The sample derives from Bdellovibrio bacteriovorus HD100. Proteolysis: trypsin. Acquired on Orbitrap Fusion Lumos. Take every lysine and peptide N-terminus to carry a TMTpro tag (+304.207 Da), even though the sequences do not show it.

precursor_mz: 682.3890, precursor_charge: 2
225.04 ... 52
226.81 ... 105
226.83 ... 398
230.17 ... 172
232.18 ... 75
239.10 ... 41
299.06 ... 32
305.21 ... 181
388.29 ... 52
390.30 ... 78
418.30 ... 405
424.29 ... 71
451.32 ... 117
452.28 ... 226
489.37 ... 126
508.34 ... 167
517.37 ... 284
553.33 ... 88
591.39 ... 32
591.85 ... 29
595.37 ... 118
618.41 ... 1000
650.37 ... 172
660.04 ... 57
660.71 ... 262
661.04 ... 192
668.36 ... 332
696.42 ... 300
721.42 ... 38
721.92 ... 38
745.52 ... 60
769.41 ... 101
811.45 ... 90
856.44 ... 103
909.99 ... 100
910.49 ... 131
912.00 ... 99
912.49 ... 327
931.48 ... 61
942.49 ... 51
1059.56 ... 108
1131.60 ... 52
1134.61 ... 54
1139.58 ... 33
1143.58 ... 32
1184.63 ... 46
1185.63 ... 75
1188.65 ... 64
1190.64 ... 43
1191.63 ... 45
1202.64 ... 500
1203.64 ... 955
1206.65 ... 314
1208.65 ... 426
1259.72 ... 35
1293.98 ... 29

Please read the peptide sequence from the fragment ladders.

Precursor neutral mass is 1362.763 Da (m/z 682.3890, charge state 2+).

y series, read from the C-terminus, beginning at water plus a proton (19.018):
y1 451.32: +432.30 = K(+304.21)
y2 508.34: +57.02 = G
y3 595.37: +87.03 = S
y4 696.42: +101.05 = T
y5 811.45: +115.03 = D
y6 912.49: +101.04 = T
Remainder from the last y ion to MH+: 451.28 = F with the terminal +304.21

b series, N-terminal end first, starting from the mass of a proton (1.007):
b1 452.28: +451.27 = F with the terminal +304.21
b2 553.33: +101.05 = T
b3 668.36: +115.03 = D
b4 769.41: +101.05 = T
b5 856.44: +87.03 = S
Between the last b ion and the whole peptide (MH+ - H2O): 489.32 = a gap that may be G + K(+304.21) (this step gives no order)

Peptide matched to the spectrum: FTDTSGK, computed mass 1362.764 Da.

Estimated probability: 99%
What each peak is: y1 (451.32), y2 (508.34), y3 (595.37), y4 (696.42), y5 (811.45), y6 (912.49), b1 (452.28), b2 (553.33), b3 (668.36), b4 (769.41), b5 (856.44), a1 (424.29), intact tag (305.21)